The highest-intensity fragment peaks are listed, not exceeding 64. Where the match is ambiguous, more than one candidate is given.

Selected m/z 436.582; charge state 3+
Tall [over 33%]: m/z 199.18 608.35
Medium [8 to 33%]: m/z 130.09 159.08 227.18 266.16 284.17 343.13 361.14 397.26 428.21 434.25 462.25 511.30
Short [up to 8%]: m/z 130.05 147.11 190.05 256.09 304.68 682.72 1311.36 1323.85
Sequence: LIGTDSIPNLHK - 0.99
Elemental formula: C58H98N16O18
Calculated mass: 1306.7245 Da
Share of listed intensity explained: 76%
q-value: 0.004
Cleavage: one end was not made by the enzyme
Residues whose order the peaks leave open: G3-T4, D5-I7
Ion assignments:
y1	147.11
y2	284.17
y3	397.26
y4	511.30
y5	608.35
y5(2+)	304.68
y8(2+)	462.25
b2	227.18
y1-NH3	130.09
y2-H2O	266.16
a2	199.18
internal GT	159.08
internal GTDS	361.14

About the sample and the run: The protein sample was treated with trypsin for digestion. Spectra were acquired by HCD fragmentation; the instrument was Orbitrap Exploris 480.